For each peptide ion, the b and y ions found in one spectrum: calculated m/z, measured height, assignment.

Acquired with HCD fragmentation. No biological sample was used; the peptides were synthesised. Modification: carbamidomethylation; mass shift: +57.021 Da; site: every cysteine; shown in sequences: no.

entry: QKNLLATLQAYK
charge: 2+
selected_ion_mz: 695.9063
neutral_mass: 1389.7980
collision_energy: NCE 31
mzs: [147.113, 257.161, 310.176, 371.204, 381.213, 484.288, 509.272, 622.356, 631.877, 723.404, 794.441, 907.525, 1020.609, 1134.652, 1244.700]
intensities: [35, 8, 28, 14, 23, 5, 22, 20, 9, 40, 100, 63, 26, 57, 3]
assignment: ["y1", "b2", "y2", "b3", "y3", "b4", "y4", "y5", "y11(2+)", "y6", "y7", "y8", "y9", "y10", "b11"]

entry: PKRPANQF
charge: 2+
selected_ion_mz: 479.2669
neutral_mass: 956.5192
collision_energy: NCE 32
mzs: [166.086, 226.155, 275.677, 294.145, 332.698, 382.256, 396.727, 408.188, 550.346, 576.278, 664.389, 732.379, 792.448, 860.474]
intensities: [48, 5, 5, 12, 27, 49, 49, 6, 67, 19, 100, 4, 19, 6]
assignment: ["y1", "b2", "b5(2+)", "y2", "b6(2+)", "b3", "b7(2+)", "y3", "b5", "y5", "b6", "y6", "b7", "y7"]

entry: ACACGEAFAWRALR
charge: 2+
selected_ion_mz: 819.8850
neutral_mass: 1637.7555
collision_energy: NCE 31
mzs: [175.119, 232.075, 288.203, 303.112, 359.240, 463.143, 495.785, 588.817, 649.207, 668.833, 704.351, 720.244, 784.366, 919.526, 990.563, 1176.627, 1464.651]
intensities: [100, 60, 6, 31, 29, 5, 61, 12, 6, 14, 35, 13, 20, 5, 7, 6, 20]
assignment: ["y1", "b2", "y2", "b3", "y3", "b4", "y8(2+)", "y10(2+)", "b6", "y11(2+)", "y12(2+)", "b7", "y13(2+)", "y7", "y8", "y10", "b13"]

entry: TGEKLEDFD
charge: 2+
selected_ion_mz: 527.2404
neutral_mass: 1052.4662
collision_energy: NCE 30
mzs: [134.045, 159.076, 281.113, 288.119, 387.187, 396.140, 416.214, 460.722, 529.298, 658.341, 766.362, 773.368, 895.404, 920.436, 952.426]
intensities: [51, 16, 29, 7, 20, 3, 7, 4, 12, 16, 6, 100, 8, 16, 13]
assignment: ["y1", "b2", "y2", "b3", "b7(2+)", "y3", "b4", "b8(2+)", "b5", "b6", "y6", "b7", "y7", "b8", "y8"]

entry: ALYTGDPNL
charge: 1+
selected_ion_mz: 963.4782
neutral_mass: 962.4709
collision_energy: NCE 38
mzs: [132.102, 185.128, 246.145, 343.198, 348.192, 449.239, 458.225, 616.294, 621.288]
intensities: [1, 36, 49, 100, 10, 3, 6, 1, 2]
assignment: ["y1", "b2", "y2", "y3", "b3", "b4", "y4", "y6", "b6"]

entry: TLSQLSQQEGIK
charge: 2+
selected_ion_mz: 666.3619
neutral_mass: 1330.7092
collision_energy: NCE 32
mzs: [147.113, 215.139, 260.197, 302.171, 317.218, 430.230, 446.261, 451.751, 515.780, 543.314, 559.296, 574.320, 630.346, 702.378, 789.410, 902.494, 1030.553, 1117.585]
intensities: [17, 49, 4, 8, 17, 8, 12, 1, 1, 4, 3, 12, 1, 13, 100, 69, 13, 84]
assignment: ["y1", "b2", "y2", "b3", "y3", "b4", "y4", "y8(2+)", "y9(2+)", "b5", "y10(2+)", "y5", "b6", "y6", "y7", "y8", "y9", "y10"]

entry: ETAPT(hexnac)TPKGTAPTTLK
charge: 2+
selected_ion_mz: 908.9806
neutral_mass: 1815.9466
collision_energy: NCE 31
mzs: [147.113, 231.098, 260.197, 302.135, 361.245, 507.303, 557.827, 559.345, 630.382, 731.430, 758.417, 788.451, 916.546, 1013.599, 1114.647, 1515.826]
intensities: [17, 3, 16, 4, 12, 3, 11, 26, 11, 3, 13, 21, 4, 100, 17, 4]
assignment: ["y1", "b2", "y2", "b3", "y3", "y10(2+)", "y11(2+)", "y5", "y6", "y7", "y13(2+)", "y8", "y9", "y10", "y11", "y13"]

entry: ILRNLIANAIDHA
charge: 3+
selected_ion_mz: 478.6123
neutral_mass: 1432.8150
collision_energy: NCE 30
mzs: [227.114, 227.175, 228.116, 305.705, 320.656, 342.141, 362.247, 383.277, 455.225, 490.306, 497.319, 526.262, 604.331, 610.404, 640.305, 660.873, 711.342, 723.488, 794.525, 824.426, 908.568, 979.605]
intensities: [33, 3, 2, 15, 2, 36, 2, 3, 22, 2, 26, 23, 5, 100, 31, 6, 57, 25, 12, 3, 3, 2]
assignment: ["y2", "b2", "y4(2+)", "b5(2+)", "y6(2+)", "y3", "b6(2+)", "b3", "y4", "b9(2+)", "b4", "y5", "y11(2+)", "b5", "y6", "y12(2+)", "y7", "b6", "b7", "y8", "b8", "b9"]